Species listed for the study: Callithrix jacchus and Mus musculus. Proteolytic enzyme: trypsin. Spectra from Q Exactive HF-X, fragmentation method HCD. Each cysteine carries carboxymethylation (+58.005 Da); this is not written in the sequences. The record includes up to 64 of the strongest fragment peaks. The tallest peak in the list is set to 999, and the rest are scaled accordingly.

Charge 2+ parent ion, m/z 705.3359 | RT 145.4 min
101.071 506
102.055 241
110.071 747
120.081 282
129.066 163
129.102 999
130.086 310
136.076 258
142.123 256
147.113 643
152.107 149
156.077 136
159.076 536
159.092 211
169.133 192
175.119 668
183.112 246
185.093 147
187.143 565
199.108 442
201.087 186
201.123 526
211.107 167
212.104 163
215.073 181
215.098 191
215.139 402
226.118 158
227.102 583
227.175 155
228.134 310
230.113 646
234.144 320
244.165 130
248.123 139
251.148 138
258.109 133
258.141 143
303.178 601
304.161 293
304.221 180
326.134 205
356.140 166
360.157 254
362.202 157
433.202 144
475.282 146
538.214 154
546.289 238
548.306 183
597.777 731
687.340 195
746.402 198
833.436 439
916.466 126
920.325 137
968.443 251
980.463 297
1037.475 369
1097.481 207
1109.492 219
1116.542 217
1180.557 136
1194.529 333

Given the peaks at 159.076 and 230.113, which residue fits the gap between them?
The step is 71.037; alanine (A) has residue mass 71.037 and matches it.

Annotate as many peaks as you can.
175.119 y1 +R, 304.161 y2 +E, 433.202 y3 +E, 546.289 y4 +L, 746.402 y6 +SI, 833.436 y7 +S, 980.463 y8 +M(ox), 1180.557 y10 +AE, 159.076 b2 +TG, 230.113 b3 +A, 916.466 y8-CH4SO, 212.104 b3-H2O, 102.055 E immonium

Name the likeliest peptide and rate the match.
TGAAEM(ox)SSILEER (99%)

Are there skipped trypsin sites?
None.

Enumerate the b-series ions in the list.
b2 and b3.